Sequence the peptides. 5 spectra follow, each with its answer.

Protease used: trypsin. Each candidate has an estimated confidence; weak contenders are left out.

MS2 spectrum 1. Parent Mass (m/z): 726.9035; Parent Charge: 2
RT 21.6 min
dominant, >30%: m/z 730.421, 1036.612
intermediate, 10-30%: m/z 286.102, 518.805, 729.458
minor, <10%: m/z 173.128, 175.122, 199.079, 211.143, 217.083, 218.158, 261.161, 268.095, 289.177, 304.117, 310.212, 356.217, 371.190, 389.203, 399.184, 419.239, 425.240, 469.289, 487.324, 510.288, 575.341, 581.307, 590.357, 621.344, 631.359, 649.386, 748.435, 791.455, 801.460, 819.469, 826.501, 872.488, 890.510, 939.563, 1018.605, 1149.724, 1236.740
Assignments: 590.357 -> y6; 939.563 -> y9; 1036.612 -> y10; 518.805 -> y10^2; 1149.724 -> y11; 1236.740 -> y12; 217.083 -> b2; 304.117 -> b3; 1018.605 -> y10-H2O; 510.288 -> y10-NH3^2; 286.102 -> b3-H2O; 399.184 -> b4-H2O; 211.143 -> internal IP; 310.212 -> internal PLV
Likeliest peptide: DTSIPLVHTTVAAK
Confidence in the match: highly likely
Formula: C64H109N17O21
Theoretical neutral mass: 1451.7984 Da
Share of listed intensity explained: 57%
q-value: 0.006
Residues whose order the peaks leave open: D1-T2, L6-H8, T9-K14

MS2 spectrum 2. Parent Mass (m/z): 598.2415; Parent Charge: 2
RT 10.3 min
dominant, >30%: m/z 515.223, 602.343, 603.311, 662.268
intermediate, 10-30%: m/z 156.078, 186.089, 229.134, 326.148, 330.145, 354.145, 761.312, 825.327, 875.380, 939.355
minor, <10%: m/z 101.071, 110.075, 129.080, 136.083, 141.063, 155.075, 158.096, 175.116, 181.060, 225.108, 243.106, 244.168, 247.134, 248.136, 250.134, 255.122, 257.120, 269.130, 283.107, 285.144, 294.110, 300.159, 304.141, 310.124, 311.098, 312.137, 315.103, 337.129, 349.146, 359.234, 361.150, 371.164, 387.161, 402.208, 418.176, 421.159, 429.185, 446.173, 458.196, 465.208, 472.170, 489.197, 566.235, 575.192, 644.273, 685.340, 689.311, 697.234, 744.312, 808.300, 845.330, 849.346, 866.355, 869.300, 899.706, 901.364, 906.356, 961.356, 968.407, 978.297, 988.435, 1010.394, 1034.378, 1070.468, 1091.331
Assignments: 156.078 -> y1; 243.106 -> y2; 330.145 -> y3; 458.196 -> y4; 515.223 -> y5; 662.268 -> y6; 825.327 -> y7; 939.355 -> y8; 1010.394 -> y9; 186.089 -> b3; 257.120 -> b4; 371.164 -> b5; 866.355 -> b9; 808.300 -> y7-NH3; 354.145 -> b5-NH3; 101.071 -> a2
Likeliest peptide: AGGANYM[+15.9949]GQSSH
Confidence in the match: almost certain
Formula: C47H70N16O19S
Theoretical neutral mass: 1194.4724 Da
Share of listed intensity explained: 37%
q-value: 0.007
Residues whose order the peaks leave open: A1-G3

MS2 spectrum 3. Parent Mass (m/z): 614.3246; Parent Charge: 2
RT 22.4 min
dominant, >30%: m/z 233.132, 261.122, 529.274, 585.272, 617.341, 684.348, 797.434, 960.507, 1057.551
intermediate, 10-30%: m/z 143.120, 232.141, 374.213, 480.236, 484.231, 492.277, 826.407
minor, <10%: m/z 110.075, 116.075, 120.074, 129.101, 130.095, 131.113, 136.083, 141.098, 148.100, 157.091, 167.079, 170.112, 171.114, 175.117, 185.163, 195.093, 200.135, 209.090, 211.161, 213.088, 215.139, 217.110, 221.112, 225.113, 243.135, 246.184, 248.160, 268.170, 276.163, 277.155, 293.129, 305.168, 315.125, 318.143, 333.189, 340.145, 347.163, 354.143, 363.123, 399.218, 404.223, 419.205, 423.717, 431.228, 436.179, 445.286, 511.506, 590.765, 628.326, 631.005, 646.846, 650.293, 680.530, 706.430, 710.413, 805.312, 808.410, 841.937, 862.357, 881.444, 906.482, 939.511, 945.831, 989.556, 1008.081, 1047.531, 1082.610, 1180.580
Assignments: 175.117 -> y1; 232.141 -> y2; 347.163 -> y3; 484.231 -> y4; 585.272 -> y5; 684.348 -> y6; 797.434 -> y7; 399.218 -> y7^2; 960.507 -> y8; 1057.551 -> y9; 529.274 -> y9^2; 171.114 -> b2; 268.170 -> b3; 431.228 -> b4; 143.120 -> a2; 277.155 -> internal YL; 354.143 -> internal THD
Likeliest peptide: GIPYLVTHDGR
Confidence in the match: almost certain
Formula: C55H86N16O16
Theoretical neutral mass: 1226.6408 Da
Share of listed intensity explained: 52%
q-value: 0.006
Residues whose order the peaks leave open: G1-I2

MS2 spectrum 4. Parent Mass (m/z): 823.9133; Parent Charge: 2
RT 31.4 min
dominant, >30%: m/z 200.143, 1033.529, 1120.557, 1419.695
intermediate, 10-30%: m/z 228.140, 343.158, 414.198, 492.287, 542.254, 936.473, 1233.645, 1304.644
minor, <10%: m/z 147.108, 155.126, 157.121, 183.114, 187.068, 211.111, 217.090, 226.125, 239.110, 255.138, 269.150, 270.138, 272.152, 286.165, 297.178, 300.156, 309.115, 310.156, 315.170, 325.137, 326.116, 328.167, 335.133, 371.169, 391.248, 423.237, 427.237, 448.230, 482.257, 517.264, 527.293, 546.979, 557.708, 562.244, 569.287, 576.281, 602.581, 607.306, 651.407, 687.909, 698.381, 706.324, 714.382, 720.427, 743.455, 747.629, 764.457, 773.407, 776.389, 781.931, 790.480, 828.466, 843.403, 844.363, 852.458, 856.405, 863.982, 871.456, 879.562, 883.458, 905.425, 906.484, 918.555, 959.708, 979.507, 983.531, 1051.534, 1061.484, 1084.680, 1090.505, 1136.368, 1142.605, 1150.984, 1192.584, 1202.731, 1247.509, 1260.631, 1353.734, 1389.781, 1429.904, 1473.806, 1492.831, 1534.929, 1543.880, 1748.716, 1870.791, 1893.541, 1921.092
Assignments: 492.287 -> y4; 607.306 -> y5; 936.473 -> y8; 1033.529 -> y9; 517.264 -> y9^2; 1120.557 -> y10; 1233.645 -> y11; 1419.695 -> y13; 343.158 -> b3; 414.198 -> b4; 527.293 -> b5; 211.111 -> b2-NH3; 315.170 -> a3; 300.156 -> internal IDA
Likeliest peptide: NIDALSPTDLDTLMK
Confidence in the match: almost certain
Formula: C70H119N17O26S
Theoretical neutral mass: 1645.8233 Da
Share of listed intensity explained: 54%
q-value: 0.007
Residues whose order the peaks leave open: N1-I2, T8-L10, T12-K15

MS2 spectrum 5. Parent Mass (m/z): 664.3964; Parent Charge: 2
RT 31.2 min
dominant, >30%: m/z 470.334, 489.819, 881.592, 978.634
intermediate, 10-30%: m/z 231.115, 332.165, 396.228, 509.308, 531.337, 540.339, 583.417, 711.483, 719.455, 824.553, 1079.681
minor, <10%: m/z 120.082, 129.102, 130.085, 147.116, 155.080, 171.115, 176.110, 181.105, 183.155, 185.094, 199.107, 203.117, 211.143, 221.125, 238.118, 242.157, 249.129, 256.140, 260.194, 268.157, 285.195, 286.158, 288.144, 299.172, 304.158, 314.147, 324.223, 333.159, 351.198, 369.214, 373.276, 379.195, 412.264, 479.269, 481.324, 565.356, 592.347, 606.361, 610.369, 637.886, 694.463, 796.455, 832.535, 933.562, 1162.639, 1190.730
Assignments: 260.194 -> y2; 373.276 -> y3; 470.334 -> y4; 583.417 -> y5; 711.483 -> y6; 824.553 -> y7; 881.592 -> y8; 978.634 -> y9; 489.819 -> y9^2; 1079.681 -> y10; 540.339 -> y10^2; 129.102 -> y1-H2O; 130.085 -> y1-NH3; 694.463 -> y6-NH3; 531.337 -> y10-H2O^2; 231.115 -> b2-H2O; 332.165 -> b3-H2O; 221.125 -> a2; 155.080 -> internal PG; 199.107 -> internal TP; 211.143 -> internal IP; 299.172 -> internal GLQ; 369.214 -> internal TPGL; 509.308 -> internal PGLQI; 606.361 -> internal PGLQIP; 120.082 -> F immonium
Likeliest peptide: FTTPGLQIPIIK
Confidence in the match: almost certain
Formula: C64H106N14O16
Theoretical neutral mass: 1326.7911 Da
Share of listed intensity explained: 78%
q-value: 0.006
Residues whose order the peaks leave open: F1-T2, I11-K12